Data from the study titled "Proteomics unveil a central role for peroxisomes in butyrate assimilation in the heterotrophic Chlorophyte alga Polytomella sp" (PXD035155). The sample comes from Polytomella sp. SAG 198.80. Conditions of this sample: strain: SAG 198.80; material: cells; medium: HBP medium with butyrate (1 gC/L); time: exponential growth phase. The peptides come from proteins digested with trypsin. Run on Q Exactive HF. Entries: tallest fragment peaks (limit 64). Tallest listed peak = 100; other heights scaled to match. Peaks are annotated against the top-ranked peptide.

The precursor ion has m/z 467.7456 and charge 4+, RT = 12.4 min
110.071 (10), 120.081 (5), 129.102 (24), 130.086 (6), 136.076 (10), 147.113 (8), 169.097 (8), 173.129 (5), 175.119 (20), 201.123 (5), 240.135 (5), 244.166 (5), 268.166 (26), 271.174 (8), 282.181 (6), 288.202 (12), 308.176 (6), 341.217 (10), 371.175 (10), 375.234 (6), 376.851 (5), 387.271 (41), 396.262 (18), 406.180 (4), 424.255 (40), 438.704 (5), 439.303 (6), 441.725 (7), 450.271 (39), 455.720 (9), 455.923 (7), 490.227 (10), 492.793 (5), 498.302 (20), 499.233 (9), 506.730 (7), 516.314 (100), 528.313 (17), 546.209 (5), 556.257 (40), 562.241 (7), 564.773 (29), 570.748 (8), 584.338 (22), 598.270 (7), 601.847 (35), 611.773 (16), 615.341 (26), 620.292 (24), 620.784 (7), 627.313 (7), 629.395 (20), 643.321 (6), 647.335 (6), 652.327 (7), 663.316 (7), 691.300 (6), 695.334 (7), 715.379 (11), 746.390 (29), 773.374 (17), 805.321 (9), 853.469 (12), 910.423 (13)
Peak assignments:
m/z 175.119: y1 +R
m/z 288.202: y2 +L
m/z 387.271: y3 +V
m/z 516.314: y4 +E
m/z 629.395: y5 +L
m/z 773.374: b6
m/z 910.423: b7 +H
m/z 455.720: b7++
m/z 499.233: b8++ +S
m/z 556.257: b9++ +N
m/z 371.175: b9+++
m/z 620.292: b10++ +Q
m/z 271.174: y2-NH3
m/z 498.302: y4-H2O
m/z 490.227: b8-H2O++
m/z 611.773: b10-NH3++
m/z 546.209: internal NHYM
m/z 110.071: Imm-H
m/z 136.076: Imm-Y
Best match: VKNHYMHSNQLEVLR [99%]
Modified residues: none | Error: +0.5 ppm | Backbone bonds with an ion: 9 of 14 | Observed mass: 1866.953 Da | Residues whose order the peaks leave open: V1-M6